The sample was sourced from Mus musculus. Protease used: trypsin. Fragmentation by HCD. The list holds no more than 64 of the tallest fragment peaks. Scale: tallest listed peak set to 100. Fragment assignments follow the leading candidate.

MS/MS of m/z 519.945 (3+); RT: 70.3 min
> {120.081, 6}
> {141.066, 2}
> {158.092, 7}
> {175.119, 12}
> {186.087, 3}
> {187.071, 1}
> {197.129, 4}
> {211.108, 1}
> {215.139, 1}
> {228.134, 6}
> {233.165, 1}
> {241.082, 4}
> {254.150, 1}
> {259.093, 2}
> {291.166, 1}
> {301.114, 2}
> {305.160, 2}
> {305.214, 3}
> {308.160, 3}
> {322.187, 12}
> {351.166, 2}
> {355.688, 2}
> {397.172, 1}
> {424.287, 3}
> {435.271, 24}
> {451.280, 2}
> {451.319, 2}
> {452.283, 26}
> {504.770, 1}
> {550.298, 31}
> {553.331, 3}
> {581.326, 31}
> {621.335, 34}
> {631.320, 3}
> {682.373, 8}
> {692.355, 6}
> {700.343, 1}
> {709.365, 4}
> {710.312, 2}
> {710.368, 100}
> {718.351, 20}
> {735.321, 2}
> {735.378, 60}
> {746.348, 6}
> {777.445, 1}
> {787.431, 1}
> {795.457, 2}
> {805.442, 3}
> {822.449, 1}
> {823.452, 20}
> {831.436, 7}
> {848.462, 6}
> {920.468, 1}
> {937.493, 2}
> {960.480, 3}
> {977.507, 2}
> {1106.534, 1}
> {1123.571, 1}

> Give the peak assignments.
175.119 is y1+ +R, 322.187 is y2+ +F, 435.271 is y3+ +L, 550.298 is y4+ +D, 621.335 is y5+ +A, 735.378 is y6+ +N, 848.462 is y7+ +L, 977.507 is y8+ +E, 452.283 is b1+ +[TMTpro]-F, 581.326 is b2+ +E, 710.368 is b3+ +E, 823.452 is b4+ +L, 937.493 is b5+ +N, 158.092 is y1-NH3+, 305.160 is y2-NH3+, 718.351 is y6-NH3+, 831.436 is y7-NH3+, 960.480 is y8-NH3+, 692.355 is b3-H2O+, 805.442 is b4-H2O+, 920.468 is b5-NH3+, 424.287 is a1+, 553.331 is a2+, 682.373 is a3+, 795.457 is a4+, 186.087 is internal-NA, 187.071 is internal-AD, 228.134 is internal-LN, 241.082 is internal-EE-H2O, 259.093 is internal-EE, 301.114 is internal-NAD, 120.081 is Imm-F, 305.214 is tag ion

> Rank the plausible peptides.
[TMTpro]-FEELNADLFR (99%)

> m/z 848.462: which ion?
It is y7+ at m/z 848.462: the last 7 residues (LNADLFR), charge 1+.

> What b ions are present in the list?
b1, b2, b3, b4 and b5.

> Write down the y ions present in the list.
y1, y2, y3, y4, y5, y6, y7 and y8.